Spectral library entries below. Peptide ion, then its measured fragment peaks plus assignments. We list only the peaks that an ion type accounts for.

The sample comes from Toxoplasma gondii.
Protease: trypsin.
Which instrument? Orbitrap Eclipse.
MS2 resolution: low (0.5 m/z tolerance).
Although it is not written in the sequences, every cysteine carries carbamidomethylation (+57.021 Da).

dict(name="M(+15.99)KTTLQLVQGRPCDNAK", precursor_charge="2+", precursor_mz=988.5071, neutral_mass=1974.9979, peakList=[(129.11,66,"y1-H2O+"),(276.14,67,"b2+"),(332.25,32,"y3+"),(377.17,41,"b3+"),(460.11,32,"b4-H2O+"),(704.40,57,"y6+"),(719.65,31,"b6+"),(804.57,29,"a7+"),(851.19,53,"y15++"),(917.48,86,"y8+"),(979.82,88,"parent-H2O++"),(1028.52,29,"y9-NH3+"),(1045.62,88,"y9+"),(1144.63,83,"y10+"),(1145.60,41,"y10+ isotope"),(1240.74,31,"y11-NH3+"),(1257.84,100,"y11+"),(1258.80,35,"y11+ isotope"),(1385.88,56,"y12+"),(1701.17,39,"y15+"),(1701.99,39,"y15+ isotope")])
How sure: 0.99

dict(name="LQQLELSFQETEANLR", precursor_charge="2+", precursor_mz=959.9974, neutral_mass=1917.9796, peakList=[(175.10,16,"y1+"),(214.16,8,"a2+"),(225.22,11,"b2-NH3+"),(242.19,49,"b2+"),(353.18,15,"b3-NH3+"),(370.23,37,"b3+"),(402.29,9,"y3+"),(466.30,9,"b4-NH3+"),(473.35,20,"y4+"),(474.25,6,"y4+ isotope"),(483.34,14,"b4+"),(595.45,9,"b5-NH3+"),(602.41,7,"y5+"),(612.36,12,"b5+"),(685.50,8,"y6-H2O+"),(703.41,21,"y6+"),(704.34,8,"y6+ isotope"),(830.71,14,"y14-H2O++"),(832.53,18,"y7+"),(942.49,12,"b8-NH3+ or y8-H2O+"),(951.17,7,"parent-H2O++"),(1107.67,42,"y9+"),(1108.64,14,"y9+ isotope"),(1176.62,7,"y10-H2O+"),(1177.72,7,"y10-NH3+"),(1194.68,100,"y10+"),(1195.69,50,"y10+ isotope"),(1307.80,59,"y11+"),(1308.78,26,"y11+ isotope"),(1418.87,9,"y12-H2O+ or a12+"),(1436.82,47,"y12+"),(1437.75,16,"y12+ isotope"),(1549.92,30,"y13+"),(1550.92,17,"y13+ isotope"),(1677.95,14,"y14+"),(1679.03,13,"y14+ isotope")])
How sure: 0.99

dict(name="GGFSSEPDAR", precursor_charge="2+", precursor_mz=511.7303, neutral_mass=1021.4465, peakList=[(115.15,3,"b2+"),(120.10,100,"F immonium"),(175.15,8,"y1+"),(246.20,47,"y2+"),(262.14,8,"b3+"),(349.26,4,"b4+"),(361.20,3,"y3+"),(441.24,6,"y4-NH3+"),(458.28,42,"y4+"),(459.30,10,"y4+ isotope"),(587.27,15,"y5+"),(588.46,3,"y5+ isotope"),(674.38,43,"y6+"),(675.41,16,"y6+ isotope"),(761.41,55,"y7+"),(762.45,18,"y7+ isotope"),(908.50,2,"y8+")])
How sure: 0.99

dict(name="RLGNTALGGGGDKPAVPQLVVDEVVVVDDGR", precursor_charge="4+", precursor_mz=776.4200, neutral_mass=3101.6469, peakList=[(175.15,11,"y1+"),(232.20,11,"y2+"),(347.21,10,"y3+"),(462.26,15,"y4+"),(525.34,9,"b5-NH3+"),(561.31,29,"y5+"),(562.49,12,"y5+ isotope"),(613.37,15,"b6+"),(660.30,42,"y6+"),(661.39,12,"y6+ isotope"),(726.55,14,"b7+"),(733.14,100,"b16++"),(759.49,46,"y7+"),(760.48,18,"y7+ isotope"),(825.06,63,"y25-H2O+++"),(845.70,59,"b18++"),(858.60,13,"y8+"),(902.32,50,"b19++"),(944.73,11,"y18-H2O++"),(951.80,31,"b20++"),(953.57,14,"y18++"),(987.55,10,"y9+"),(1049.78,9,"b22-H2O++"),(1058.90,12,"b22++"),(1069.74,15,"b12+"),(1102.66,25,"y10+"),(1201.73,20,"y11+"),(1202.76,10,"y11+ isotope")])
How sure: 0.99